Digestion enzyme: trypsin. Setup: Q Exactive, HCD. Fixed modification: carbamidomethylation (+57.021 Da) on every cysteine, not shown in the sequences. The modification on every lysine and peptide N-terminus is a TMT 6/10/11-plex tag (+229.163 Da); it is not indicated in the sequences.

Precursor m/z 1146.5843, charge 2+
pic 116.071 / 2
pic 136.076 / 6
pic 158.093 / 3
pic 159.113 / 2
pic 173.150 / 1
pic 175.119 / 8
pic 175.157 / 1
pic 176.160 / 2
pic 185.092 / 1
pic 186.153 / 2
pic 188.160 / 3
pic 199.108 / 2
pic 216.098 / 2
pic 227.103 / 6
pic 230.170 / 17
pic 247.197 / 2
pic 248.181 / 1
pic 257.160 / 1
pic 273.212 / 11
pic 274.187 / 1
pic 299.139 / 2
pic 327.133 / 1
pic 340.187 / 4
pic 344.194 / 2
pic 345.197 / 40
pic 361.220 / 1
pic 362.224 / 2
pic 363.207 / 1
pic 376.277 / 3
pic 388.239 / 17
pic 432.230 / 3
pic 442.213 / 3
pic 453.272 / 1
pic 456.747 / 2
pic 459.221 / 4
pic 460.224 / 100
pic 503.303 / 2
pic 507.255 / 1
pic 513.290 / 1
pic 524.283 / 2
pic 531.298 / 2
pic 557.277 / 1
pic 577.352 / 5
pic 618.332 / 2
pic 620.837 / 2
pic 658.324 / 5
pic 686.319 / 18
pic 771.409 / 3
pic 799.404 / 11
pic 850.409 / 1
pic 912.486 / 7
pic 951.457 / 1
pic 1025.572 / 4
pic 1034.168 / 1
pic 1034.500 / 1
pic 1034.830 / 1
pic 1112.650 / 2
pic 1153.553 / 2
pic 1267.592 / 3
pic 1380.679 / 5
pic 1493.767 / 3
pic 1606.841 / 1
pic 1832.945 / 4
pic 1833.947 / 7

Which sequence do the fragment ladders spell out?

Neutral precursor mass: 2291.154 Da, from m/z 1146.5843 at charge 2+.

y ladder, starting at 19.018 for water plus a proton, read from the C-terminus:
y1 175.119: +156.101 = R
y2 274.187: +99.068 = V
y3 361.220: +87.033 = S
y4 524.283: +163.063 = Y
y6 850.409: +326.126 = tentatively Y + Y
y7 951.457: +101.048 = T
y9 1153.553: +202.096 = possibly A + M, or T + T (order not shown)
y10 1267.592: +114.039 = N
y11 1380.679: +113.087 = L/I
y12 1493.767: +113.088 = L/I
y13 1606.841: +113.074 = L/I
y15 1832.945: +226.104 = possibly E + P (order not shown)
Step from the final y ion to the whole peptide (MH+): 459.22 = tentatively D + D, after taking off the terminal +229.16

The b series is read from the N-terminus and starts from a proton (1.007):
b1 345.197: +344.190 = D with the terminal +229.16
b2 460.224: +115.027 = D
b3 557.277: +97.053 = P
b4 686.319: +129.042 = E
b5 799.404: +113.085 = L/I
b6 912.486: +113.082 = L/I
b7 1025.572: +113.086 = L/I

The steps fix DDPELLLN[202.096]T[326.126]YSVR, where a mass stands for residues that they leave open. L stands for leucine or isoleucine, which have the same mass.

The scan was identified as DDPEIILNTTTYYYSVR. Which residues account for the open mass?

- TT: calculated 202.095, observed 202.096
- YY: calculated 326.127, observed 326.126
The peptide's calculated mass is 2291.152 Da.

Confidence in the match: 0.99
Explained peaks: b(2) at 460.22, b(1) at 345.20, b(4) at 686.32, cleaved tag at 230.17, b(5) at 799.40, y(1) at 175.12, b(6) at 912.49, y(15) isotope at 1833.95, Y immonium at 136.08, PE internal at 227.10, a(4) at 658.32, y(11) at 1380.68, y(15) at 1832.95, PEI internal at 340.19, b(7) at 1025.57, a(5) at 771.41, b(2)-H2O at 442.21, y(12) at 1493.77, a(2) at 432.23, y(10) at 1267.59, y(1)-NH3 at 158.09, YY-CO internal at 299.14, PE-CO internal at 199.11, y(3)-NH3 at 344.19, NT internal at 216.10, y(4) at 524.28, y(9) at 1153.55, y(3) at 361.22, b(3) at 557.28, YY internal at 327.13, y(6) at 850.41, y(13) at 1606.84, y(7) at 951.46, y(2) at 274.19, PEII internal at 453.27, y(8)-H2O at 1034.50, y(4)-NH3 at 507.26, y(2)-NH3 at 257.16